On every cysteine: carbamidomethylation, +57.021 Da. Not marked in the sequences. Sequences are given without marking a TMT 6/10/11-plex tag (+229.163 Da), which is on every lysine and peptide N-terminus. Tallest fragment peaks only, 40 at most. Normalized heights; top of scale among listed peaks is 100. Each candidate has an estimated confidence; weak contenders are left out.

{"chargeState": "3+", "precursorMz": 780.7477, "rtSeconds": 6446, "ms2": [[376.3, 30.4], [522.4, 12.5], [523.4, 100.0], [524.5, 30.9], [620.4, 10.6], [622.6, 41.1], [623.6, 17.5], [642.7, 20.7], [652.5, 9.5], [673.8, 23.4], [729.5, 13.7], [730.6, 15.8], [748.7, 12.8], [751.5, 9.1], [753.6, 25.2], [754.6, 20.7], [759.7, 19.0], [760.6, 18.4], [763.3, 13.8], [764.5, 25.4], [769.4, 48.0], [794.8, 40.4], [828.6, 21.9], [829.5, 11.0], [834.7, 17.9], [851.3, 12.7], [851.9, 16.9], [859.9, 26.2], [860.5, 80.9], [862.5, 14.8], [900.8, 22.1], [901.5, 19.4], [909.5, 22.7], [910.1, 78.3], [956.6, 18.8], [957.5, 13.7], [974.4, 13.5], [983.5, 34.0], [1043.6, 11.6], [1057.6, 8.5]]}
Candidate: VN[+0.9840]GEVVQSSNTNQMVFK (confidence 90%)
PTMs: deamidation on N2 | Chemical formula: C95[13C]8H168N24[15N]2O33S | Precursor mass error: +0.7 ppm | Explained intensity: 48% | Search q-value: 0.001 | Source protein: Oxaloacetate tautomerase FAHD2B, mitochondrial (FAHD2B, Q6P2I3) | Residues: 239-255 | Order not shown by the fragments: V1-V5, S9-T11
Peak labels:
| m/z | ion |
|---|---|
| 376.3 | y_1 |
| 522.4 | b_8 2+ |
| 523.4 | y_2 |
| 524.5 | y_2 isotope |
| 622.6 | y_3 |
| 623.6 | y_3 isotope |
| 673.8 | b_11 2+ |
| 729.5 | b_5 |
| 730.6 | b_12 2+ |
| 753.6 | y_4 |
| 794.8 | b_13 2+ |
| 828.6 | b_6 |
| 829.5 | b_6 isotope |
| 859.9 | b_14 2+ |
| 909.5 | b_15 2+ |
| 956.6 | b_7 |
| 957.5 | b_7 isotope |
| 1043.6 | b_8 |

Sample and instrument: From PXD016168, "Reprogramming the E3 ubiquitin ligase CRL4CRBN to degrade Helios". The sample under study is from Homo sapiens. Recorded for this sample: run type: fraction series; strain: Jurkat; material: cells; health: T-cell acute lymphoblastic leukemia cell line; time: 4 hours; tmt channels: vehicle (DMSO) x3, ALV1 1 µM, ALV2 1 µM; fraction: 18. The proteins underwent trypsin digestion. The measurements used Orbitrap Fusion Lumos as the mass spectrometer and CID for fragmentation. The fragment scans are low resolution (about ±0.5 m/z).